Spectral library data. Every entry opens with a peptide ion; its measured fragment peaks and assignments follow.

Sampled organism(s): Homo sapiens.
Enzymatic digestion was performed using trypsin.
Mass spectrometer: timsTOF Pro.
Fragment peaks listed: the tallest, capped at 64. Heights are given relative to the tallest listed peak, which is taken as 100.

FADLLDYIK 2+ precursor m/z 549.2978
- mass:950.518; h:57; label:y8
- mass:885.469; h:33
- mass:879.479; h:100; label:y7
- mass:868.457; h:6
- mass:764.450; h:17; label:y6
- mass:755.359; h:28
- mass:754.396; h:10
- mass:754.366; h:22
- mass:737.337; h:10
- mass:729.448; h:6
- mass:712.424; h:6
- mass:691.329; h:22
- mass:658.323; h:6
- mass:655.295; h:6
- mass:654.384; h:6
- mass:651.370; h:48; label:y5
- mass:640.337; h:14
- mass:632.329; h:8
- mass:624.369; h:11
- mass:624.324; h:6
- mass:623.282; h:6
- mass:622.320; h:12
- mass:621.300; h:11
- mass:620.289; h:15
- mass:606.255; h:6
- mass:592.294; h:14
- mass:578.247; h:11
- mass:575.270; h:18
- mass:553.298; h:58
- mass:539.283; h:11
- mass:538.288; h:63; label:y4
- mass:528.275; h:6
- mass:528.265; h:10
- mass:525.303; h:34
- mass:520.977; h:7
- mass:507.208; h:9
- mass:506.266; h:10
- mass:492.205; h:10
- mass:469.241; h:6
- mass:457.230; h:19; label:DLLD internal
- mass:447.229; h:6; label:b4
- mass:440.213; h:53
- mass:440.187; h:6
- mass:438.308; h:7
- mass:424.265; h:21
- mass:423.266; h:16; label:y3
- mass:420.235; h:7
- mass:412.218; h:9
- mass:411.221; h:10
- mass:394.208; h:14
- mass:392.183; h:10; label:LDY internal
- mass:369.179; h:48
- mass:357.180; h:11
- mass:351.170; h:8
- mass:342.204; h:11; label:DLL internal
- mass:341.149; h:10
- mass:340.196; h:6
- mass:334.137; h:19; label:b3
- mass:323.177; h:11
- mass:300.161; h:9
- mass:270.149; h:20
- mass:254.152; h:6
- mass:229.120; h:7
- mass:219.111; h:7; label:b2
Estimated confidence: high, 99%